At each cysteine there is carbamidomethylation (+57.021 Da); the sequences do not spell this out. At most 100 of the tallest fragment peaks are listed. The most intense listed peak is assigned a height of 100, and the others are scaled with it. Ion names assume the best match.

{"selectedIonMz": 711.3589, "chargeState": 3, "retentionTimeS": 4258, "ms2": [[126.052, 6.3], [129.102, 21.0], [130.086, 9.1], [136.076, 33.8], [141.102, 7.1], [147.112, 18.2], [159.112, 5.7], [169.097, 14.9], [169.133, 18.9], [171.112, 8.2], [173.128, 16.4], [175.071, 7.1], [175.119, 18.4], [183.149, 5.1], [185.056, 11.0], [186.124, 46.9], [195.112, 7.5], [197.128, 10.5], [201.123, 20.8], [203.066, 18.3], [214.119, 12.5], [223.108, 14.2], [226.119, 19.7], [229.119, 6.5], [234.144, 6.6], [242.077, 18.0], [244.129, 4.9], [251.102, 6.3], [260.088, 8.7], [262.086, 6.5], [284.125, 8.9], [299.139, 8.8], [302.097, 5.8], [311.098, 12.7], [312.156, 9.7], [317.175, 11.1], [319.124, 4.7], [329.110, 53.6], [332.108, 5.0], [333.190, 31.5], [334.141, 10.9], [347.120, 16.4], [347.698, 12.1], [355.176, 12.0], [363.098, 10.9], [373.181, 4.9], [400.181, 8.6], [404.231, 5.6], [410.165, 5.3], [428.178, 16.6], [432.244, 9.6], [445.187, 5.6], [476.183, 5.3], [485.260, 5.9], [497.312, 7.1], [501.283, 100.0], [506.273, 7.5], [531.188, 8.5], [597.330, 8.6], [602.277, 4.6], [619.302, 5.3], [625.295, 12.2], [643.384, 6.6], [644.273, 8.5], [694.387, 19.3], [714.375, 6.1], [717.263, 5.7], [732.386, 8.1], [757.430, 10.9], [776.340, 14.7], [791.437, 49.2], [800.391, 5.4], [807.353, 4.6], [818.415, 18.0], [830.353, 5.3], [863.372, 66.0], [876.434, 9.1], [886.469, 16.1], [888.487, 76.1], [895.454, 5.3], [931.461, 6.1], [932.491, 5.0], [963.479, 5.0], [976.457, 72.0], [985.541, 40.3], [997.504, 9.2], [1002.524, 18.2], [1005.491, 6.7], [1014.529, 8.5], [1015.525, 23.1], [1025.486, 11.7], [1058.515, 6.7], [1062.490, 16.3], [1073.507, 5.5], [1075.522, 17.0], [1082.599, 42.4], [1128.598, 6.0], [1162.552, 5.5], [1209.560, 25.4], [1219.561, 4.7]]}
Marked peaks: 175.119 -> y1 | 597.330 -> y5 | 694.387 -> y6 | 347.698 -> y6++ | 791.437 -> y7 | 888.487 -> y8 | 985.541 -> y9 | 1082.599 -> y10 | 251.102 -> b2 | 932.491 -> y18-H2O++ | 334.141 -> b3-H2O | 807.353 -> b8-H2O | 223.108 -> a2 | 136.076 -> immonium Y
Ranking:
1) SYTVTEGSPQPPPPPPIPDR: fairly confident, 90%
Chemical formula: C96H146N24O31; Monoisotopic mass: 2131.0586 Da; Bonds covered: 8 of 19; Residues whose order the peaks leave open: S1-Y2, T3-Q10, P16-D19
Probable second peptide in the scan: DSGSVLSCDPAWK (2+, m/z 711.32): 147.112 -> y1 | 203.066 -> b2 | 260.088 -> b3 | 333.190 -> y2 | 347.120 -> b4 | 404.231 -> y3 | 501.283 -> y4 | 776.340 -> y6 | 863.372 -> y7 | 976.457 -> y8 | 1075.522 -> y9 | 1162.552 -> y10

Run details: The digest was prepared with trypsin. Measured on Orbitrap Fusion Lumos.